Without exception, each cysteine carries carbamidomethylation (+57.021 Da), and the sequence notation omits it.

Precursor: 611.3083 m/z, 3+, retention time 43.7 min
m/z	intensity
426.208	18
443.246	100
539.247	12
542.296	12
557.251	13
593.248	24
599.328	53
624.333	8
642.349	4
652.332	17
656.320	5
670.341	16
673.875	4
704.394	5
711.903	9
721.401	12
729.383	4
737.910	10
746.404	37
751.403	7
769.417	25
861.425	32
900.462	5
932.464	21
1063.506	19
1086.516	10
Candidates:
1. EAIDQIVMADFGVPGNR, 0.99
Modifications: none | Share of listed intensity explained: 62% | Backbone bonds with an ion: 8 of 16 | Precursor neutral mass: 1830.903 Da
Peak labels: y6 (599.328), y7 (746.404), y8 (861.425), b7 (769.417), y9 (932.464), y10 (1063.506), y4-NH3 (426.208), b6-H2O (652.332), b6 (670.341), b5 (557.251), y5 (542.296), b5-H2O (539.247), b10 (1086.516), b7-H2O (751.403), b8 (900.462), a6 (642.349)

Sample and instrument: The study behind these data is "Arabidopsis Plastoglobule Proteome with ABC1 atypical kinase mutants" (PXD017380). Source species: Arabidopsis thaliana. Experimental condition: strain: Col-0; time: 2.5 weeks growth; medium: soil, 16 hour photoperiod. Digestion protease: trypsin. Spectra were acquired on Q Exactive.